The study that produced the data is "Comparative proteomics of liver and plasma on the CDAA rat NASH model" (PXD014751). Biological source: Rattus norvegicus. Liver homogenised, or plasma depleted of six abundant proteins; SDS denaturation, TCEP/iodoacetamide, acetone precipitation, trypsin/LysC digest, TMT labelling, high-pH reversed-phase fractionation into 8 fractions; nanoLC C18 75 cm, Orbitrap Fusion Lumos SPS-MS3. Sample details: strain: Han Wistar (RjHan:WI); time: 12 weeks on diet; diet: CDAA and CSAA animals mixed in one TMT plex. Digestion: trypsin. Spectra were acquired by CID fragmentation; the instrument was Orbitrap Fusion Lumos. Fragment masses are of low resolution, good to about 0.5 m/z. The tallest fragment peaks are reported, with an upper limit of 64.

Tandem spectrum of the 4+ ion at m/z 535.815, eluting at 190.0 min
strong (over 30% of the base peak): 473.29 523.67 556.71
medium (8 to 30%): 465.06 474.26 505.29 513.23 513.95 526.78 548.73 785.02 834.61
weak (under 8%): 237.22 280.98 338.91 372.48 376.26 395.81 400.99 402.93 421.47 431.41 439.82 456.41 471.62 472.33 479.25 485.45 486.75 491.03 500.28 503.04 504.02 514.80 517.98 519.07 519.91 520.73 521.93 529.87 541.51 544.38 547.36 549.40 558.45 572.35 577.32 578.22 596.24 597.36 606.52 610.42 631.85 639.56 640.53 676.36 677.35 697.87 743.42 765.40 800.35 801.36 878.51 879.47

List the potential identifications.
[TMT6plex]-VC[Carbamidomethyl]FELFADK[TMT6plex]VPK[TMT6plex] (high, 99%)

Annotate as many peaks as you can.
y1 376.26
y2 473.29
y2 iso1 474.26
b6++ 513.23
b7++ 548.73
y3 572.35
b4 765.40
b9++ 785.02
b10++ 834.61
b5 878.51
b5 iso1 879.47

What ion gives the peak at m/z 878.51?
m/z 878.51 is b5: the first 5 residues (VCFEL), charge 1+.

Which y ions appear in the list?
y1, y2 and y3.

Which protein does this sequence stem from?
Peptidyl-prolyl cis-trans isomerase A (Ppia, P10111), residues 20 to 31; it is shared, with other genes numbering 1.